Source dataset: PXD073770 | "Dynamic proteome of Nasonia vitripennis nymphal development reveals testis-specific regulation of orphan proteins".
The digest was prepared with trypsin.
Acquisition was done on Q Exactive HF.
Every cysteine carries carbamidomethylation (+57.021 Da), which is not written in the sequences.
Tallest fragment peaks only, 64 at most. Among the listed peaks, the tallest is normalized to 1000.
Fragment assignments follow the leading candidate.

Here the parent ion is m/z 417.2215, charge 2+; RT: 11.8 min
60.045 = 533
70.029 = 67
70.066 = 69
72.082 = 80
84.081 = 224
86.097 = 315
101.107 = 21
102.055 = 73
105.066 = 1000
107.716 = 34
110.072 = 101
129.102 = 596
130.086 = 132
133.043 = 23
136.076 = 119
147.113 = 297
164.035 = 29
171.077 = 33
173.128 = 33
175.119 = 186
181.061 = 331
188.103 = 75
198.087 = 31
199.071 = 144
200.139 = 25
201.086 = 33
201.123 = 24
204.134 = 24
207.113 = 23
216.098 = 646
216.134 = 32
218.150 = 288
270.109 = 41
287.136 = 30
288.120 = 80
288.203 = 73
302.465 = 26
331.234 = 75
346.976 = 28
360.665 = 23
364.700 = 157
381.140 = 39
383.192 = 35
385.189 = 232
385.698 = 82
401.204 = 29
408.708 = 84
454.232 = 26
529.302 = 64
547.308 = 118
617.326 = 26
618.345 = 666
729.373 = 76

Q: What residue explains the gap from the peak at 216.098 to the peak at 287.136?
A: Gap: 71.038 | Match: alanine (A) | Residue mass: 71.037

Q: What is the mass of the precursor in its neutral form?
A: Multiplying (m/z − 1.00728) by 2 gives a neutral mass of 832.428 Da.

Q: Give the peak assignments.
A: {"y1": 147.113, "y2": 218.150, "y3": 331.234, "y5": 547.308, "y6": 618.345, "b2": 216.098, "b3": 287.136, "y1-H2O": 129.102, "y1-NH3": 130.086, "y2-H2O": 200.139, "y2-NH3": 201.123, "y5-H2O": 529.302, "y7-NH3": 729.373, "y7-H2O^2": 364.700, "b2-H2O": 198.087, "b2-NH3": 199.071, "b3-NH3": 270.109, "a1": 60.045, "a2": 188.103, "parent-NH3^2": 408.708, "int. AE": 201.086, "int. AES": 288.120, "int. AESL": 401.204, "imm K-NH3": 84.081, "imm L/I": 86.097, "imm K": 101.107, "imm E": 102.055}

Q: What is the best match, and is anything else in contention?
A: SQAESLAK 99%